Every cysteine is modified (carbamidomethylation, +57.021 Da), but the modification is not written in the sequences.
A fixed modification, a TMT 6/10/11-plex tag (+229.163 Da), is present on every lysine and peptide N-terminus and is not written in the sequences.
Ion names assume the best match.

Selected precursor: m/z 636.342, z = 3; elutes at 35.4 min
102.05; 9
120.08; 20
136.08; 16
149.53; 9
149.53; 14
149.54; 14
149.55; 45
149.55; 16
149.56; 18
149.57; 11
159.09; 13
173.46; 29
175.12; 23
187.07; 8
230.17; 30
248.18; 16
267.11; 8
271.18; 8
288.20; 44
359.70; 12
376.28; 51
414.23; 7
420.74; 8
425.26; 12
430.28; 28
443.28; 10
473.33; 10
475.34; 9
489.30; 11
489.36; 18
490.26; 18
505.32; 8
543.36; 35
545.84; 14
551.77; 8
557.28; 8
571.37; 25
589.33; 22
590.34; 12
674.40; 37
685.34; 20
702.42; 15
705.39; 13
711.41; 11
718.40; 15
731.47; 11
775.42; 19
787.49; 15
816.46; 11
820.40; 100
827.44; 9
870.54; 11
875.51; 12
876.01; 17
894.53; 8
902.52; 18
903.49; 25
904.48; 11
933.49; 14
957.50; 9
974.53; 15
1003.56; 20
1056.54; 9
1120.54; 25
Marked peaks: imm E = 102.05; y1 = 175.12; cleaved tag = 230.17; y2-17 = 271.18; y2 = 288.20; y4 = 430.28; y5 = 543.36; b3 = 571.37; y6 = 674.40; b4 = 718.40; b5 = 775.42; y7 = 787.49; y8 = 902.52; y9 = 1003.56; b8-64 = 1056.54; b8 = 1120.54
Call: LLDM(+15.99)GETDLMLAALR
How sure: 99%
Theoretical neutral mass: 1906.0107 Da; Matched intensity: 32%; Backbone bonds with an ion: 11 of 14; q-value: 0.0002; Protein: Protein unc-45 homolog A (UNC45A, Q9H3U1); Protein positions: 203-217; Observed mass: 1906.004 Da; Stretches of unproven order: L1-D3

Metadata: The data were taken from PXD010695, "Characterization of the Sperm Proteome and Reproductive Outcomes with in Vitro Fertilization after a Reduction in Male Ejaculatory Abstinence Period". The sample is from Homo sapiens. Protease used: trypsin. Fragmentation: HCD; instrument: Orbitrap Fusion.